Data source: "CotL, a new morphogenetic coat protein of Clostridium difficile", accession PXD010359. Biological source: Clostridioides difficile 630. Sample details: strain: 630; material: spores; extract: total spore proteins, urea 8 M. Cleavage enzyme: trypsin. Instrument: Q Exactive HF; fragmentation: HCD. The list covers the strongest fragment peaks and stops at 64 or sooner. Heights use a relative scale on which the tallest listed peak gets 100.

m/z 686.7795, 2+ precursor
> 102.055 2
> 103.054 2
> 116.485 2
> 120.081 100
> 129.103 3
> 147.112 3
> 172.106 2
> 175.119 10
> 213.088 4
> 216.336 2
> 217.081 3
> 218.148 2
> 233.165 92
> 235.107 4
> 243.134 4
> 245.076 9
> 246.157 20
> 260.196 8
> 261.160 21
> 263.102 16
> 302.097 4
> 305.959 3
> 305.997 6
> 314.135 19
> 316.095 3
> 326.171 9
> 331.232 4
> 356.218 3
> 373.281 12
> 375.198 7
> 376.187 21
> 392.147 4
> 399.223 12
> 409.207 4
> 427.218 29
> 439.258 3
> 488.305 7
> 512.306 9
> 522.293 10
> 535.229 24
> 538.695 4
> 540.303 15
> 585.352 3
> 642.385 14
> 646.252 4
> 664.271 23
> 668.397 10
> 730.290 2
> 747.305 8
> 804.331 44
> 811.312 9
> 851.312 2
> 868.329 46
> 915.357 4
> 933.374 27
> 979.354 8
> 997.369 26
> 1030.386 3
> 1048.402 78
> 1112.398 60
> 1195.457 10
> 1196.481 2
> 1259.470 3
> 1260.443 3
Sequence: LFDEGM[Oxidation]EC[Carbamidomethyl]EAR 99%
Mods: oxidation on M6 and carbamidomethylation on C8
Share of listed intensity explained: 74%
Bond coverage: 10 of 10
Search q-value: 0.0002
Neutral mass: 1371.544 Da
Interpreted peaks: F immonium (120.081), a(2) (233.165), y(9)-CH4SO (1048.402), y(9) (1112.398), y(7) (868.329), y(7)-CH4SO (804.331), y(8)-CH4SO (933.374), y(8) (997.369), y(4) (535.229), y(5) (664.271), b(3) (376.187), b(2) (261.160), y(2) (246.157), int FD (263.102), y(1) (175.119), int DE (245.076), y(6) (811.312), y(6)-CH4SO (747.305), y(8)-H2O (979.354), y(3) (375.198), int FD-CO (235.107), int DEG (302.097), int FDE (392.147), y(10) (1259.470), int DE-CO (217.081), y(7)-NH3 (851.312), E immonium (102.055)